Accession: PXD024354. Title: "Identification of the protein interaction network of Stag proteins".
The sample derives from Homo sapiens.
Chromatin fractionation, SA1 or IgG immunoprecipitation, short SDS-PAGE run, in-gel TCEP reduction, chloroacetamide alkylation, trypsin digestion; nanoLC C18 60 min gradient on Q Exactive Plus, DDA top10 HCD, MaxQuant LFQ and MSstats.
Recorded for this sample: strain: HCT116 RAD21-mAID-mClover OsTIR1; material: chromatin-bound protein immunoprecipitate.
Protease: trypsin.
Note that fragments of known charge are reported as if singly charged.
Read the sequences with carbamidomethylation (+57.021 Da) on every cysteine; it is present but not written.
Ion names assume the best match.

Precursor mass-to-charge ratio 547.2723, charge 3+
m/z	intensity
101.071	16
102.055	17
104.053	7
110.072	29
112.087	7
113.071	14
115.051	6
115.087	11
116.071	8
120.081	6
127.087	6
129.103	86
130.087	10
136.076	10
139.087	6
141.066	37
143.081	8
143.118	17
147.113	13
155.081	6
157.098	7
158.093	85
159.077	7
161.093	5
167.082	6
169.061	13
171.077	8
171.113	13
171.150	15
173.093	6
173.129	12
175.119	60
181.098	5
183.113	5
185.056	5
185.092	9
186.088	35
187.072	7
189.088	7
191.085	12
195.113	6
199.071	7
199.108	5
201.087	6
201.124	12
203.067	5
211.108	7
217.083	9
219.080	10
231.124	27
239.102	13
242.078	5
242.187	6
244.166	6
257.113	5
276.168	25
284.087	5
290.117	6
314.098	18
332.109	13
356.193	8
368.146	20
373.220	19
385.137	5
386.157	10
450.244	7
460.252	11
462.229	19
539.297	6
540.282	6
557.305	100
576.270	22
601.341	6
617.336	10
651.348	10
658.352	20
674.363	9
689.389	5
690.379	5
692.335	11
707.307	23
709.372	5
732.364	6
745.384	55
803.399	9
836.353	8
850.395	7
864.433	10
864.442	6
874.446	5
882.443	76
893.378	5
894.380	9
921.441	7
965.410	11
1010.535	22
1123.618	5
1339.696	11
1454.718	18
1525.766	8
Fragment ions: 557.31 = y5, 158.09 = a2, 882.44 = y8, 175.12 = y1, 745.38 = y7, 186.09 = b2, 110.07 = imm(H), 276.17 = y2, 1010.54 = y9, 658.35 = y6, 373.22 = y3, 1454.72 = y13, 314.10 = internal-DSE-H2O, 102.06 = imm(E), 332.11 = internal-DSE, 171.11 = internal-TP-CO, 169.06 = b2-NH3, 1339.70 = y12, 460.25 = y4, 864.43 = y8-H2O, 185.09 = internal-PS, 217.08 = internal-SE, 1525.77 = y14, 356.19 = y3-NH3, 171.08 = internal-ST-H2O, 187.07 = internal-AD, 199.07 = internal-SE-H2O, 112.09 = imm(R-NH3), 157.10 = internal-PS-CO, 189.09 = internal-ST, 159.08 = internal-AD-CO, 242.19 = internal-IK, 540.28 = y5-NH3, 167.08 = internal-PS-H2O, 539.30 = y5-H2O, 199.11 = internal-TP, 284.09 = b3-NH3, 1123.62 = y10, 185.06 = internal-DS-H2O, 161.09 = internal-ST-CO, 203.07 = internal-DS, 181.10 = internal-TP-H2O
Peptide candidates:
1. NADSEIKHSTPSPTR (near certain)
Modified residues: none | Molecular formula: C67H110N22O26 | Precursor error: -0.7 ppm | Explained intensity: 55% | Cleavages seen: 13 of 14 | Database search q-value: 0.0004 | Protein: E3 SUMO-protein ligase RanBP2 (RANBP2, P49792) | Precursor neutral mass: 1638.795 Da | Residues the ladder does not order: S4-E5